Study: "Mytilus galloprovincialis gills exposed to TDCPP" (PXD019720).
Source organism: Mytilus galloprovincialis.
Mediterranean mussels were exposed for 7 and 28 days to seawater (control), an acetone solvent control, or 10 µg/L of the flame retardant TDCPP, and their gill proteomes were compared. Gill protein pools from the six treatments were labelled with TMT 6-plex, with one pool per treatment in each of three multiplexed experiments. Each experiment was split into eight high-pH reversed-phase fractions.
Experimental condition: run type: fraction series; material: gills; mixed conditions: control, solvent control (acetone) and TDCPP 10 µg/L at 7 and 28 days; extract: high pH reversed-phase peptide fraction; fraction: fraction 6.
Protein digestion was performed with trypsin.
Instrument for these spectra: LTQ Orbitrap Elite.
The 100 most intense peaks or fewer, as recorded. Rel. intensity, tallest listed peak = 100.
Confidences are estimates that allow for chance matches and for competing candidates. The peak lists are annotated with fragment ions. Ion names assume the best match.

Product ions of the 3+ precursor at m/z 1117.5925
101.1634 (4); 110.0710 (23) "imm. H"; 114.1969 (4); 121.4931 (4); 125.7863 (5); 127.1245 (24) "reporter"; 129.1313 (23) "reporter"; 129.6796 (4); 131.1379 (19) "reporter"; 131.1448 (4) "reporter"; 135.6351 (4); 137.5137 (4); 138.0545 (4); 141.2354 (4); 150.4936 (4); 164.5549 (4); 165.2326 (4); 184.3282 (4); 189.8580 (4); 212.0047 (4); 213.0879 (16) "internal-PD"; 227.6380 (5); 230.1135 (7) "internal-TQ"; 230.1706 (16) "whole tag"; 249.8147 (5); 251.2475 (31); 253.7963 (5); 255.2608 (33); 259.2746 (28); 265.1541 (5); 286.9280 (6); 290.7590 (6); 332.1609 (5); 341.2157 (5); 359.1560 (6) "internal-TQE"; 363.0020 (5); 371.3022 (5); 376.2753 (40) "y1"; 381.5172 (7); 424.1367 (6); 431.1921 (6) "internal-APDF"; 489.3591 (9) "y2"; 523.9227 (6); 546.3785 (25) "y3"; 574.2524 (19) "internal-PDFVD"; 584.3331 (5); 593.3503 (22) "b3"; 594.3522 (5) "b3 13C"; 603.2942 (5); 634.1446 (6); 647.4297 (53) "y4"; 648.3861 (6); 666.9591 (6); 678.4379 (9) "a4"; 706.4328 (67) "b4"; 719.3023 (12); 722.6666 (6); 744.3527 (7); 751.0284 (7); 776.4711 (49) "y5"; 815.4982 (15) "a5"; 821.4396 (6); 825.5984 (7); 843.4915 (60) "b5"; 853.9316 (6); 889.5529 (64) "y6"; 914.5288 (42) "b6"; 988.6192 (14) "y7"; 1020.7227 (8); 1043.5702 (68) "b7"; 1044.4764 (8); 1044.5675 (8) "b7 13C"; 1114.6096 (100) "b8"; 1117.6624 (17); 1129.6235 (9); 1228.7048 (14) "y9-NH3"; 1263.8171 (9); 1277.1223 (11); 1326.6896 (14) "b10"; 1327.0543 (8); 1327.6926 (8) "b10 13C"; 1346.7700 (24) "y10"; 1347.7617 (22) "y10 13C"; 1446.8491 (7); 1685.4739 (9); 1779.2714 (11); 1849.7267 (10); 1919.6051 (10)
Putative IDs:
- (+229.16)-YLSIHAEAPDFVDMSVTQEVLETGIK(+229.16) [99%]
Formula: C145[13C]8H242N32[15N]2O47S; Mass error: +1.1 ppm; Matched intensity: 68%; Backbone bonds with an ion: 15 of 25; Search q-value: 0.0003; Neutral mass: 3349.756 Da; Order taken from the database: Y1-S3, P9-D10, F11-V16, T17-E19